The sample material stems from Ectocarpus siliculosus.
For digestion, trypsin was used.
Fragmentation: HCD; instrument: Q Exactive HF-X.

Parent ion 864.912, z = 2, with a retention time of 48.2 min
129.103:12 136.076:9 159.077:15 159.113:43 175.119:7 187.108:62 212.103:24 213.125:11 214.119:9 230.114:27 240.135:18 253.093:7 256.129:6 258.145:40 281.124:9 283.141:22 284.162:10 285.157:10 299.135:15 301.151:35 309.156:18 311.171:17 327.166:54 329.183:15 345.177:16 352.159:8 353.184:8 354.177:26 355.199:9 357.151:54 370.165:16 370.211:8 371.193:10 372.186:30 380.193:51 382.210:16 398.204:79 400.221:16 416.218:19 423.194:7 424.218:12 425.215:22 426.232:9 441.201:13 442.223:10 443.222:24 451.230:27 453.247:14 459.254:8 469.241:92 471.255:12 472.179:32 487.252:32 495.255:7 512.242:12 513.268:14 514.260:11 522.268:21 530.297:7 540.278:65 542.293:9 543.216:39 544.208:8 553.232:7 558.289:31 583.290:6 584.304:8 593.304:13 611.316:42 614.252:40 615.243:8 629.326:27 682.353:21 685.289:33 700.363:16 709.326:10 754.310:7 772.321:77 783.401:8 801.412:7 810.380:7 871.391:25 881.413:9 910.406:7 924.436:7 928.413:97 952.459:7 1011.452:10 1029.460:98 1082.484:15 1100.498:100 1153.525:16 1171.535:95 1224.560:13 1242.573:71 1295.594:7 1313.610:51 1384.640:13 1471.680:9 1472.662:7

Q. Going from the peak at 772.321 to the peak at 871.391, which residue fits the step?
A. The difference is 99.070, which corresponds to valine (V), residue mass 99.068.

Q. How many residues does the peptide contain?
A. Residues: 21.

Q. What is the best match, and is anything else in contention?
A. SVASAAAAATGVSAAADHGGS [confident, 99%]

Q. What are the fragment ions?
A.
ion	m/z
y13	1100.498
y12	1029.460
y11	928.413
y14	1171.535
b6-H2O	469.241
b5-H2O	398.204
y9	772.321
y15	1242.573
b7-H2O	540.278
b2	187.108
y4	357.151
b4-H2O	327.166
y16	1313.610
a2	159.113
b8-H2O	611.316
b3	258.145
y7	614.252
y6	543.216
int. ASAA	301.151
y8	685.289
b6	487.252
y5	472.179
b7	558.289
int. ASA	230.114
b8	629.326
y10	871.391
int. ASA-H2O	212.103
b9-H2O	682.353
b5	416.218
b3-H2O	240.135
b9	700.363
y14-H2O	1153.525
b4	345.177
int. AS	159.077
int. VASA	329.183
y13-H2O	1082.484
y17	1384.640
y15-H2O	1224.560
y12-H2O	1011.452
int. AAAA	285.157
int. AAA	214.119
y18	1471.680
b10-H2O	783.401
a6	459.254
y16-H2O	1295.594
int. DH	253.093
b10	801.412
a7	530.297
y9-H2O	754.310
y11-H2O	910.406

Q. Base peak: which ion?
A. At m/z 1100.498 the ion is y13, which denotes the last 13 residues (ATGVSAAADHGGS), charge 1+.